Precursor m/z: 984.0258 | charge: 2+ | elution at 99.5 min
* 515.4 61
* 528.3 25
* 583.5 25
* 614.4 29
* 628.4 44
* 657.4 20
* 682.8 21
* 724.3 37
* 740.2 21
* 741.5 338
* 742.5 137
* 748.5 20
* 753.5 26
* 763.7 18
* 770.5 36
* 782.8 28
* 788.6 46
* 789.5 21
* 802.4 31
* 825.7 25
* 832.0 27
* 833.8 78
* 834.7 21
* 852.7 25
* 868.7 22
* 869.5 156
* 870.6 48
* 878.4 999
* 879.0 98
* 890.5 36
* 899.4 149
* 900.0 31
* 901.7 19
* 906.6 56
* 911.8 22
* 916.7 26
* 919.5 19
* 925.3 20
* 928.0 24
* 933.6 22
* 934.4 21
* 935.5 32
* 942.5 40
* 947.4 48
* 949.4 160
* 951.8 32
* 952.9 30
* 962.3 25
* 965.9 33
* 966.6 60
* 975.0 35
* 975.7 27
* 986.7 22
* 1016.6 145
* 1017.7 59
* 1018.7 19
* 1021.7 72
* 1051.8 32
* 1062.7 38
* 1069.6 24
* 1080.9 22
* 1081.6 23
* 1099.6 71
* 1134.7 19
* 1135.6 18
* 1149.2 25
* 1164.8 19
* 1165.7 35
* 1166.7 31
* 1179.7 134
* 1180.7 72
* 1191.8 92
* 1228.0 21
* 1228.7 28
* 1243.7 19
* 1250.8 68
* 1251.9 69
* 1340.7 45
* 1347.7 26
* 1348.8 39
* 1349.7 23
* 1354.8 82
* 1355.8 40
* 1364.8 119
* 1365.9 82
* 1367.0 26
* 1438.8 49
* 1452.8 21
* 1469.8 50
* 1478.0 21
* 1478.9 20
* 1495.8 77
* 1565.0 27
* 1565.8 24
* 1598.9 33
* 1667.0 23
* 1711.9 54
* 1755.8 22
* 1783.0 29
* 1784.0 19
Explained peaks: y4 515.4, y6 741.5, y6+i 742.5, b8-H2O 770.5, b8 788.6, b8+i 789.5, y7 869.5, y7+i 870.6, y15²⁺ 899.4, y8 1016.6, y8+i 1017.7, b10-NH3 1081.6, y9 1179.7, y9+i 1180.7, y10 1250.8, y11-NH3 1347.7, y11 1364.8, y11+i 1365.9, b13 1452.8, y13 1565.0
Call: AVMTSLNAYFKPEILNR
Posterior probability: 99%
Modifications: none
Matched intensity: 32%
Backbone bonds with an ion: 9 of 16
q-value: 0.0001
Taxon: Staphylococcus aureus
Residues whose order the peaks leave open: A1-V2, M3-T4, S5-L6, P12-E13, I14-R17

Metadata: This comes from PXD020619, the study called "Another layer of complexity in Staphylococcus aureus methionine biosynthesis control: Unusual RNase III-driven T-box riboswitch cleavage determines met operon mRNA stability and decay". The analysed material came from Staphylococcus aureus subsp. aureus str. Newman. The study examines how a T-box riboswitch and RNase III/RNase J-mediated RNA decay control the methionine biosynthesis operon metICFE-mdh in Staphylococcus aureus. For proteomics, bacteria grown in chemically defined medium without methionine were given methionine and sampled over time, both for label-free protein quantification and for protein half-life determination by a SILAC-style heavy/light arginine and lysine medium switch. Sample details: strain: Newman; material: cells; medium: chemically defined medium without methionine; treatment: methionine addition after methionine deprivation; dose: 10 mM methionine; time: 240 min after methionine addition; method: Orbitrap Elite, label-free. The proteins were cleaved with trypsin. Frag. method: CID. Low-resolution MS/MS; allow 0.5 m/z on fragment masses.